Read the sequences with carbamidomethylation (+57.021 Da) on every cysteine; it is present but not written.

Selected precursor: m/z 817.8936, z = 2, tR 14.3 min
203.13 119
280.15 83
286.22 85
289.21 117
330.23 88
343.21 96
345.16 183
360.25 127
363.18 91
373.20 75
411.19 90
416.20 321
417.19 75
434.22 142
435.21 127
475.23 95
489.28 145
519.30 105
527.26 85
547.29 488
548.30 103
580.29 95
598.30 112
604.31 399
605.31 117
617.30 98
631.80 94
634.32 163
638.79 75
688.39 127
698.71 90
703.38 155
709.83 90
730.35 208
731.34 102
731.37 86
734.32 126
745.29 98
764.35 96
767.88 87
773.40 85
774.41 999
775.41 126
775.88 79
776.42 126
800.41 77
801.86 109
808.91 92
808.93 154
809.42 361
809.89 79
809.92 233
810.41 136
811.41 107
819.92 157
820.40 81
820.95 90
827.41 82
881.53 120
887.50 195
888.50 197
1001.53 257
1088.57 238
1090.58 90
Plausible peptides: {"CTTALSNIAVDEANR": "99%"}
Molecular formula: C65H111N21O26S
Theoretical neutral mass: 1633.7730 Da
Error: -0.2 ppm
Matched intensity: 52%
Backbone bonds with an ion: 11 of 14
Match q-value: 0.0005
Termini: one end was not made by the enzyme
Stretches of unproven order: C1-T3, N14-R15
Fragment annotation:
203.13 119 none
280.15 83 none
286.22 85 none
289.21 117 y2+
330.23 88 none
343.21 96 y3-NH3+
345.16 183 b3-H2O+
360.25 127 y3+
363.18 91 b3+
373.20 75 none
411.19 90 none
416.20 321 b4-H2O+
417.19 75 none
434.22 142 b4+
435.21 127 none
475.23 95 none
489.28 145 y4+
519.30 105 a5+
527.26 85 none
547.29 488 b5+
548.30 103 b5+ M+1
580.29 95 none
598.30 112 none
604.31 399 y5+
605.31 117 y5+ M+1
617.30 98 none
631.80 94 none
634.32 163 b6+
638.79 75 none
688.39 127 none
698.71 90 none
703.38 155 y6+
709.83 90 none
730.35 208 b7-H2O+
731.34 102 none
731.37 86 none
734.32 126 none
745.29 98 none
764.35 96 none
767.88 87 none
773.40 85 none
774.41 999 y7+
775.41 126 y7+ M+1
775.88 79 none
776.42 126 none
800.41 77 none
801.86 109 none
808.91 92 none
808.93 154 precursor-H2O++
809.42 361 none
809.89 79 none
809.92 233 none
810.41 136 none
811.41 107 none
819.92 157 none
820.40 81 none
820.95 90 none
827.41 82 none
881.53 120 none
887.50 195 y8+
888.50 197 none
1001.53 257 y9+
1088.57 238 y10+
1090.58 90 none

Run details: Sample: Saccharomyces cerevisiae. Digestion was done with trypsin. Expect fragment mass errors of up to 0.5 m/z.